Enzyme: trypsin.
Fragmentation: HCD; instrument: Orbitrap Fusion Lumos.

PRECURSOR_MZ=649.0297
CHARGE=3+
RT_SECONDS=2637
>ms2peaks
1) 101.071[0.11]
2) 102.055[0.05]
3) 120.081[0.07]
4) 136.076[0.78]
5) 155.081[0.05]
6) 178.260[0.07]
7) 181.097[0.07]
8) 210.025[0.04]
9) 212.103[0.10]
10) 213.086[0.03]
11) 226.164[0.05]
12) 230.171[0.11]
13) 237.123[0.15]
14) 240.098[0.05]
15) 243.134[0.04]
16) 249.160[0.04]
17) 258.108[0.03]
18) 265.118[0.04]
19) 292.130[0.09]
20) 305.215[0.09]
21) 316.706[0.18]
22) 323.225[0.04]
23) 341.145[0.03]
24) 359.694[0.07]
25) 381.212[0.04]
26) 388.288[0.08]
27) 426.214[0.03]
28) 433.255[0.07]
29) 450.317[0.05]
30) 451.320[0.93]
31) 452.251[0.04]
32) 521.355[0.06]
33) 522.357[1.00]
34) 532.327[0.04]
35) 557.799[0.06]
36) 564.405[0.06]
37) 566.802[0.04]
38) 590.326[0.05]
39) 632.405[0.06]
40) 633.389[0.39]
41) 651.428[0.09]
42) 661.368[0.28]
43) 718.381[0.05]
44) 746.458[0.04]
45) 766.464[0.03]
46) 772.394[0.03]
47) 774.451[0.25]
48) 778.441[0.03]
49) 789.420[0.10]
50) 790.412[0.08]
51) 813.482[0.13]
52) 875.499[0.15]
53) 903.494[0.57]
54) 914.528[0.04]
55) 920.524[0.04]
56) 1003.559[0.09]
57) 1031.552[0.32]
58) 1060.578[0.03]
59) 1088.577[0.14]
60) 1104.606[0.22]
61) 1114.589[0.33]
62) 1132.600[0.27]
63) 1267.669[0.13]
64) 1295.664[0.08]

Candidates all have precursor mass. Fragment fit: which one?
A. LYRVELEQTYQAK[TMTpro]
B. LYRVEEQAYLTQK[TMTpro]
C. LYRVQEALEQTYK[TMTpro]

It is A, LYRVELEQTYQAK[TMTpro].

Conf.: confident
Labelled peaks:
101.071 imm(Q)
102.055 imm(E)
136.076 imm(Y)
226.164 y1++
237.123 internal TY-CO
240.098 internal EQ-H2O
243.134 internal EL
249.160 a2+
258.108 internal EQ
265.118 internal TY
292.130 internal YQ
305.215 whole tag
433.255 b3+
451.320 y1+
452.251 b7++
522.357 y2+
532.327 b4+
557.799 b9-H2O++
566.802 b9++
632.405 y3-H2O+
633.389 y3-NH3+
661.368 b5+
746.458 a6+
774.451 b6+
813.482 y4+
875.499 a7+
903.494 b7+
914.528 y5+
1003.559 a8+
1031.552 b8+
1104.606 a9+
1114.589 b9-H2O+
1132.600 b9+
1267.669 a10+
1295.664 b10+